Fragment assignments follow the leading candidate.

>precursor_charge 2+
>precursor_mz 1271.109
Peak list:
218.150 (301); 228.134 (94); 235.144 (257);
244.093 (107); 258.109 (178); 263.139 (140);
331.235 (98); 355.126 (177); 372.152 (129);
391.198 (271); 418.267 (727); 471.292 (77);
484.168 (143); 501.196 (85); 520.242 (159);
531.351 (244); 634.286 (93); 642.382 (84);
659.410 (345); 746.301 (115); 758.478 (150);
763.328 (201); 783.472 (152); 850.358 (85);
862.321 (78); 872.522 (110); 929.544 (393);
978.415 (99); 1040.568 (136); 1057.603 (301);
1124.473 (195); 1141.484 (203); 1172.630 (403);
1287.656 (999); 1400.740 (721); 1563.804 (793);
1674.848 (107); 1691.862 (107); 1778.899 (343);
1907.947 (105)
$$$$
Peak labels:
218.150,y2 +AK
331.235,y3 +I
418.267,y4 +S
531.351,y5 +I
659.410,y6 +Q
758.478,y7 +V
872.522,y8 +N
929.544,y9 +G
1057.603,y10 +Q
1172.630,y11 +D
1287.656,y12 +D
1400.740,y13 +I
1563.804,y14 +Y
1691.862,y15 +Q
1778.899,y16 +S
1907.947,y17 +E
263.139,b2 +YV
391.198,b3 +Q
520.242,b4 +E
634.286,b5 +N
763.328,b6 +E
850.358,b7 +S
978.415,b8 +Q
1141.484,b9 +Y
642.382,y6-NH3
1040.568,y10-NH3
1674.848,y15-NH3
746.301,b6-NH3
235.144,a2
228.134,int(VQ)
244.093,int(EN)
258.109,int(QE)
372.152,int(QEN)
501.196,int(QENE)
Call: YVQENESQYIDDQGNVQISIAK
Conf.: 0.99
Close rivals: none in contention
PTMs: none | Elemental formula: C109H169N29O41 | Calculated mass: 2540.2031 Da | Matched intensity: 91% | Backbone bonds with an ion: 19 of 21 | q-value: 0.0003 | From protein: RuvB-like protein 2 (RVB2, Q12464) | Location: 439-460 | Species: Saccharomyces cerevisiae | Neutral mass: 2540.203 Da

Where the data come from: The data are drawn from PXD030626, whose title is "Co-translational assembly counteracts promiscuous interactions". Biological source: Saccharomyces cerevisiae. Conditions of this sample: material: affinity pull-down eluate. The sample was digested using trypsin. Note that the instrument was Orbitrap Fusion Lumos. Fragments with a clear isotope pattern were recalculated as singly charged ions.